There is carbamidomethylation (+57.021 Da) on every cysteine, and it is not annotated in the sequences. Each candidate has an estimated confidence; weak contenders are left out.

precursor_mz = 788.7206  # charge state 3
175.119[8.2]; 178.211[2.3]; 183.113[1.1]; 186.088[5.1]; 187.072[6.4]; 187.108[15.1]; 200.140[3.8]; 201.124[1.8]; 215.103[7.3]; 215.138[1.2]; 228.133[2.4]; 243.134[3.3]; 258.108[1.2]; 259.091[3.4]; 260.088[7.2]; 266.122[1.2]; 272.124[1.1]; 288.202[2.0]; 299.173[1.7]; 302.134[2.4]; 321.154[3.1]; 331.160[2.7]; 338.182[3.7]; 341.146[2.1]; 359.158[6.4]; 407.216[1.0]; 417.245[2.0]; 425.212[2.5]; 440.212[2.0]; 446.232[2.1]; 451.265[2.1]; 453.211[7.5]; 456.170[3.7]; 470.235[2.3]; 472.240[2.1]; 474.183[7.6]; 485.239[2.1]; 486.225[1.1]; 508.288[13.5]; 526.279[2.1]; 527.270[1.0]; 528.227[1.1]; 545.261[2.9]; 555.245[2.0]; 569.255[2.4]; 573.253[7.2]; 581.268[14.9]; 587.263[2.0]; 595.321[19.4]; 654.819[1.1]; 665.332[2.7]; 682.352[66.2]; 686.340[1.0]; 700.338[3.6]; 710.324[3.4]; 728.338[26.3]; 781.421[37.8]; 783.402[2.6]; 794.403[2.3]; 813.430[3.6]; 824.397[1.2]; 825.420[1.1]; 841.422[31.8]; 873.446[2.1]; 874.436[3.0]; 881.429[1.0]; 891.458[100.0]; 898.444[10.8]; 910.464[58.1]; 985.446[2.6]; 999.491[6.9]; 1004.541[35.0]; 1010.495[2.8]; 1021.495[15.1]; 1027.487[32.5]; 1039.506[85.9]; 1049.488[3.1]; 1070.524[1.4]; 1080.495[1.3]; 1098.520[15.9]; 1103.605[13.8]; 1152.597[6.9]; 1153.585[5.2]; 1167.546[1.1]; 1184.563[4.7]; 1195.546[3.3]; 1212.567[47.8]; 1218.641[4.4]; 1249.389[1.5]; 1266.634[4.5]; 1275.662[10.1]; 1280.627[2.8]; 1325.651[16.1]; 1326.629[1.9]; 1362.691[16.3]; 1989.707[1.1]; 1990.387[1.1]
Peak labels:
y1+ +R: 175.119
y2+ +Y: 338.182
y3+ +L: 451.265
y4+ +G: 508.288
y5+ +S: 595.321
y6+ +S: 682.352
y7+ +V: 781.421
y8+ +E: 910.464
y9+ +E: 1039.506
y10+ +I: 1152.597
y11+ +N: 1266.634
b4+: 453.211
b5+ +Q: 581.268
b6+ +F: 728.338
b7+ +I: 841.422
b8+ +G: 898.444
b9+ +E: 1027.487
b10+ +A: 1098.520
b11+ +N: 1212.567
b12+ +I: 1325.651
y2-NH3+: 321.154
y6-NH3+: 665.332
y9-H2O+: 1021.495
b6-H2O+: 710.324
b7-NH3+: 824.397
b11-NH3+: 1195.546
b12-NH3++: 654.819
a4+: 425.212
a6+: 700.338
a7+: 813.430
a9+: 999.491
a10+: 1070.524
a11+: 1184.563
AN internal: 186.088
GE internal: 187.072
VS internal: 187.108
NI-CO internal: 200.140
IE-CO internal: 215.138
NI internal: 228.133
IE internal: 243.134
GEA internal: 258.108
EE internal: 259.091
ANI internal: 299.173
VSSG internal: 331.160
LHQF internal: 526.279
Rank 1: SDLHQFIGEANIEEVSSGLYR (0.98)
Modifications: none
Calculated mass: 2363.1394 Da
Mass error: +0.3 ppm
Cleavages seen: 17 of 20
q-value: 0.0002
Source protein: Mucolipin-3-like (LOC113497873, A0A7E5VYM2)
Position in protein: 546-566
Measured neutral mass: 2363.140 Da
Order not shown by the fragments: S1-H4

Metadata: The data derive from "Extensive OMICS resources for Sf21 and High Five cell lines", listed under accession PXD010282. The study covers Spodoptera frugiperda and Trichoplusia ni. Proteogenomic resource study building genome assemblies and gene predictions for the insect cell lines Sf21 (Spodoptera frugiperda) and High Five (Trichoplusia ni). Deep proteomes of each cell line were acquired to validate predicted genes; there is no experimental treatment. Conditions of this sample: strain: High Five; material: cells; extract: tryptic peptides, high pH reversed-phase prefractionated; method: MaxQuant Andromeda peak list, HCD FTMS. The digesting enzyme was trypsin. The peak lists were processed by MaxQuant, which moves fragments of known charge to their 1+ m/z.